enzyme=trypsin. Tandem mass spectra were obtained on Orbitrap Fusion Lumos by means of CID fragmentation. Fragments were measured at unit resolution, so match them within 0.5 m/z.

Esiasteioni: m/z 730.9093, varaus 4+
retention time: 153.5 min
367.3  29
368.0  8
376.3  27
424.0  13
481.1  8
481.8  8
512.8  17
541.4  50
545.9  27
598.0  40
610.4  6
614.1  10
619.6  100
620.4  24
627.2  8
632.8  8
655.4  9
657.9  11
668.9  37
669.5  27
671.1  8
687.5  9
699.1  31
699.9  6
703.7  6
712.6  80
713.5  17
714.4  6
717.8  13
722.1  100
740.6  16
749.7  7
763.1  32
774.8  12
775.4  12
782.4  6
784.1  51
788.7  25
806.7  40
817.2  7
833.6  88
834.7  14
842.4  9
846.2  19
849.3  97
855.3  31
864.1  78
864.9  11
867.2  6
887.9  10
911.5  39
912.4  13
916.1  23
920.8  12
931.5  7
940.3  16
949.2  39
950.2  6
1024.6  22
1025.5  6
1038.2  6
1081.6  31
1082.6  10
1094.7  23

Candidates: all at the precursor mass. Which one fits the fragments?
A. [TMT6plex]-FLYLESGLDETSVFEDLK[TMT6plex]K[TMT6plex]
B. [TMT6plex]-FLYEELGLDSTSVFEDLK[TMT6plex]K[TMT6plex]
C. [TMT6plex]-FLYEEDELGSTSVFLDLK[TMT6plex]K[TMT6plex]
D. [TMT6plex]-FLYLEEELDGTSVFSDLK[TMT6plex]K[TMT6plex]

B: [TMT6plex]-FLYEELGLDSTSVFEDLK[TMT6plex]K[TMT6plex]. Matched b and y ions stand at 10 for A, 22 for B, 10 for C and 9 for D.

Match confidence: firm, 99%
What each peak is: 367.3 [y2(2+)], 376.3 [y1], 424.0 [y3(2+)], 545.9 [y5(2+)], 619.6 [y6(2+)], 655.4 [b9(2+)], 699.1 [b10(2+)], 712.6 [y8(2+)], 740.6 [b11-H2O(2+)], 749.7 [b11(2+)], 763.1 [y9(2+)], 782.4 [b4], 784.1 [b12-H2O(2+)], 806.7 [y10(2+)], 833.6 [b13-H2O(2+)], 842.4 [b13(2+)], 864.1 [y11(2+)], 911.5 [b5], 912.4 [b5 M+1], 916.1 [b14(2+)], 920.8 [y12(2+)], 949.2 [y13(2+)], 1024.6 [b6], 1025.5 [b6 M+1], 1038.2 [b16(2+)], 1081.6 [b7], 1082.6 [b7 M+1], 1094.7 [b17(2+)]